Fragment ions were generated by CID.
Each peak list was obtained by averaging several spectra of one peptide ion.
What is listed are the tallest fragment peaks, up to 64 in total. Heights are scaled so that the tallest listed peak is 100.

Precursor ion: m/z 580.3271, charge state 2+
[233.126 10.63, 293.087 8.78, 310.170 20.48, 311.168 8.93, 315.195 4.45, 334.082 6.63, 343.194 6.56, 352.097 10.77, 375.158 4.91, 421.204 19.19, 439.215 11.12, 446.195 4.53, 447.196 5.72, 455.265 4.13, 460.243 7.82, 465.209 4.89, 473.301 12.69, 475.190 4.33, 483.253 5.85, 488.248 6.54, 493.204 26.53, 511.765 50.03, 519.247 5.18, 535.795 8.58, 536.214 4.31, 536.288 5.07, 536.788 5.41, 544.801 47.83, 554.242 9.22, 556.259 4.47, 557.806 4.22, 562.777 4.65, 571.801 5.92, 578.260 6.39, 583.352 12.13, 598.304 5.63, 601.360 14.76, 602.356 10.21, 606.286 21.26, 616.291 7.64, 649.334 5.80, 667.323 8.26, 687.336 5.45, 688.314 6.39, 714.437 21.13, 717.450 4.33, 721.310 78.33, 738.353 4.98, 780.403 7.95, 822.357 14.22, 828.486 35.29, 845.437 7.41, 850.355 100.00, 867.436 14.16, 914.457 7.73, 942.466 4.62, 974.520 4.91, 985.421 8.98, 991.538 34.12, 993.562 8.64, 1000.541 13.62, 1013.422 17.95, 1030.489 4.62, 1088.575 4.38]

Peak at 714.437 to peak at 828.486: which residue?
Peak-to-peak difference 114.049; matches asparagine (N), residue mass 114.043.

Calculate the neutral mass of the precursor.
Multiplying (m/z − 1.00728) by 2 gives a neutral mass of 1158.640 Da.

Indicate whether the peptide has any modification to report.
No.

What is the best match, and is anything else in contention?
APYNIQINVK 0.99

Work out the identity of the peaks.
mz,ion
343.194,y3-NH3
375.158,PYN internal
446.195,b4
473.301,y4
488.248,PYNI internal
519.247,YNIQ internal
536.288,y9-NH3^2
536.788,y9-NH3^2 isotope
544.801,y9^2
571.801,prec-NH3^2
601.360,y5
602.356,y5 isotope
616.291,PYNIQ internal
687.336,b6
714.437,y6
828.486,y7
914.457,b8
974.520,y8-NH3
991.538,y8
1088.575,y9

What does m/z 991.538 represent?
m/z 991.538 is identified as y8, representing the last 8 residues (YNIQINVK), charge 1+.

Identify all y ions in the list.
y4, y5, y6, y7, y8 and y9.